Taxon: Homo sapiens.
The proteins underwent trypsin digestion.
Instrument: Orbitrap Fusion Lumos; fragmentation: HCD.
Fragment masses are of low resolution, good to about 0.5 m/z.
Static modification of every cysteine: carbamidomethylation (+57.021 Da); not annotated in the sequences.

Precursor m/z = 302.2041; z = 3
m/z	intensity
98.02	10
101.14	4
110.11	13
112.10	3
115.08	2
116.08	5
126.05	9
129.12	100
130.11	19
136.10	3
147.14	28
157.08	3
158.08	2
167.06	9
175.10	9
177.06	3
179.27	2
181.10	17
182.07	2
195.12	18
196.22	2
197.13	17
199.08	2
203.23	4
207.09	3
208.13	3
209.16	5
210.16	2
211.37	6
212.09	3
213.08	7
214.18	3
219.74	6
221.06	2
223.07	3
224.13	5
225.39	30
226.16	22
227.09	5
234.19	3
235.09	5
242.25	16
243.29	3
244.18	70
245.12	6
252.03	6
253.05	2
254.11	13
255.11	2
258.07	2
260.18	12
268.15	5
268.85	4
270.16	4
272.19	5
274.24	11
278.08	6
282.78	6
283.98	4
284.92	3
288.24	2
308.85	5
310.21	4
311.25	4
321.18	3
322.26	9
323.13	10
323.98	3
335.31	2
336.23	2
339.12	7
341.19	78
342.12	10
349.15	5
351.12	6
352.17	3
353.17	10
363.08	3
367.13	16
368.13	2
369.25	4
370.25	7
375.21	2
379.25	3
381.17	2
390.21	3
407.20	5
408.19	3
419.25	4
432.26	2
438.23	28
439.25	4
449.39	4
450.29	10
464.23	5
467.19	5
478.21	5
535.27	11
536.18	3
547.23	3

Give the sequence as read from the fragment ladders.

Given a precursor m/z of 302.2041 and a charge of 3+, the neutral mass equals 903.590 Da.

We read the y series from the C-terminus, starting from water plus a proton (19.018):
y1 147.14: +128.12 = K/Q
y2 244.18: +97.04 = P
y3 341.19: +97.01 = P
y4 438.23: +97.04 = P
y5 535.27: +97.04 = P
Between the last y ion and the whole peptide (MH+): 369.33 = residues not identified by this step

From the N-terminus, the b series, with one proton (1.007) as its origin:
b2 242.25: +241.24 = a gap consistent with K/Q + L/I
b3 370.25: +128.00 = K/Q

These singly charged ions give only part of the sequence: (241.24 Da)(K/Q)PPPP(K/Q).

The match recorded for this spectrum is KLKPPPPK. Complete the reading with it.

KL weighs 241.179, for the gap of 241.24.
Calculated mass 903.591 Da; observed 903.590 Da.

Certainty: confident, 99%
Marked peaks: 147.14: y1 | 244.18: y2 | 341.19: y3 | 438.23: y4 | 535.27: y5 | 242.25: b2 | 370.25: b3 | 129.12: y1-H2O | 322.26: b6-H2O^2+ | 439.25: y4 13C | 536.18: y5 13C